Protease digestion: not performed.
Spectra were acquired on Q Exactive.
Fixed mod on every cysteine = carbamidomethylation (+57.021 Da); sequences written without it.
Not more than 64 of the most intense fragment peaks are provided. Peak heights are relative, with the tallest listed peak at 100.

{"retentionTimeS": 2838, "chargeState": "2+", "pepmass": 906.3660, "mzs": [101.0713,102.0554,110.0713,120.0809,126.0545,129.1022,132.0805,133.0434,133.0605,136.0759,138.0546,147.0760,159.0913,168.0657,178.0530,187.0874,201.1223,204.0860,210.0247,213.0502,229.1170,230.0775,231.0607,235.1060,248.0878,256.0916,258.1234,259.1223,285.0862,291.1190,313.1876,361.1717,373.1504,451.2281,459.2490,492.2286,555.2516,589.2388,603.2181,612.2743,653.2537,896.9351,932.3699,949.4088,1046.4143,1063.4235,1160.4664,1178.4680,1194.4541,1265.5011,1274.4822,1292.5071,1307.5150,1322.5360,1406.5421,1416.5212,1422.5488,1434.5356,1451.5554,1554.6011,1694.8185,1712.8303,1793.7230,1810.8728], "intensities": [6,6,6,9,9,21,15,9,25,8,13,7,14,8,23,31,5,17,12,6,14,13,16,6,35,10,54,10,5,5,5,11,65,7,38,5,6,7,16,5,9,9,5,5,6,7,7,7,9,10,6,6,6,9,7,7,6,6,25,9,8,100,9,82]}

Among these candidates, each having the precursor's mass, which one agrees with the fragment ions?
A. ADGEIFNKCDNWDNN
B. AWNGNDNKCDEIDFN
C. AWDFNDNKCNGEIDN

C, AWDFNDNKCNGEIDN.

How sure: 0.99
Peak labels: 102.0554: imm(E), 120.0809: imm(F), 133.0434: imm(C(cam)), 133.0605: y1, 159.0913: imm(W), 230.0775: y2-H2O, 231.0607: y2-NH3, 248.0878: y2, 258.1234: b2, 361.1717: y3, 373.1504: b3, 653.2537: b11-NH3²⁺, 932.3699: y8-NH3, 949.4088: y8, 1046.4143: y9-NH3, 1160.4664: y10-H2O, 1178.4680: y10, 1265.5011: b10, 1274.4822: y11-H2O, 1292.5071: y11, 1322.5360: b11, 1422.5488: y12-NH3, 1434.5356: b12-NH3, 1451.5554: b12, 1554.6011: y13